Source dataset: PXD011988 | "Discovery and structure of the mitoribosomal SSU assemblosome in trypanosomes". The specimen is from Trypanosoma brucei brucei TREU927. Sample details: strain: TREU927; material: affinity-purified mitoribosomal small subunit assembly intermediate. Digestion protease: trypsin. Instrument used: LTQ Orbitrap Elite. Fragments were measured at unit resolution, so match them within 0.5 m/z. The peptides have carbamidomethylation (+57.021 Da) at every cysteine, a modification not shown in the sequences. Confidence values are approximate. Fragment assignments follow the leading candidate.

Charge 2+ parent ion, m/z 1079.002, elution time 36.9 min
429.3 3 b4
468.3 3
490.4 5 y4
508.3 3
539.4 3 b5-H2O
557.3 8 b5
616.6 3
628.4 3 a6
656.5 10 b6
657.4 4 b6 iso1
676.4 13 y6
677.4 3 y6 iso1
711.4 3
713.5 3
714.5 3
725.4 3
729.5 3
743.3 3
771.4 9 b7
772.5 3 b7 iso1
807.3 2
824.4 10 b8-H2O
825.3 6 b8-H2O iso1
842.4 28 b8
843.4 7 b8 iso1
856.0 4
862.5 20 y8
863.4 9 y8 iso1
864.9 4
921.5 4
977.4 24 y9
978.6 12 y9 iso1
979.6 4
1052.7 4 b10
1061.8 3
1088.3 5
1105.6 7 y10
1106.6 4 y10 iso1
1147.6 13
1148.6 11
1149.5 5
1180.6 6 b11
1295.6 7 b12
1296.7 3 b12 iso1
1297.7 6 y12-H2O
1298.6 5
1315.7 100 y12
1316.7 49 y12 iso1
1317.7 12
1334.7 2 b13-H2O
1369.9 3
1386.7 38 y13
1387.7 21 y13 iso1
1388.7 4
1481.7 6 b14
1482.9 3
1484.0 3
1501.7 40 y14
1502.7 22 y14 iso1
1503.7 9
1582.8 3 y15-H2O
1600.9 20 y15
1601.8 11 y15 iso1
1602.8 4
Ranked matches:
* AEDLQVDAPLQDGEGEDTVR - 99%
Modifications: none; Theoretical neutral mass: 2155.9869 Da; Backbone bonds with an ion: 10 of 19; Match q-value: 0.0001; Source protein: Uncharacterized protein (Tb06.26G9.1150, Q586Y7); Observed mass: 2155.989 Da; Residues the ladder does not order: A1-L4, P9-L10, G13-E14, G15-E16, D17-R20